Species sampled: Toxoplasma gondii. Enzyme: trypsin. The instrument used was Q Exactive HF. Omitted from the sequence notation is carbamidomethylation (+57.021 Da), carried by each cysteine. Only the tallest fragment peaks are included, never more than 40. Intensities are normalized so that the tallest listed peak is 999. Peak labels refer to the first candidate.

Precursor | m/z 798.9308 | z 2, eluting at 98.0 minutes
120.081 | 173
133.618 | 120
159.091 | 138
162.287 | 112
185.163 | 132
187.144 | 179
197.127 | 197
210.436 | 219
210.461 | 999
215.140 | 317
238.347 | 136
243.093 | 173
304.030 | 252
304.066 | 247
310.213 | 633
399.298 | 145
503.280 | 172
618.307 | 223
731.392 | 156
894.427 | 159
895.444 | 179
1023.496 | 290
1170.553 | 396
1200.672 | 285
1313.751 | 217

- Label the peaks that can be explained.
  120.081: imm(F), 187.144: a2+, 197.127: b2-H2O+, 215.140: b2+, 310.213: b3-H2O+, 503.280: y4+, 618.307: y5+, 731.392: y6+, 1023.496: y8+, 1170.553: y9+

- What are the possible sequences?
  LTLVFEYLDQDLK (confidence 99%)

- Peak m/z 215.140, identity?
  The ion at m/z 215.140 is b2+, corresponding to the first 2 residues (LT), charge 1+.

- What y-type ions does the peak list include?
  y4, y5, y6, y8 and y9.

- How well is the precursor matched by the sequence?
  The error is +1.5 ppm, given a calculated m/z of 798.9296.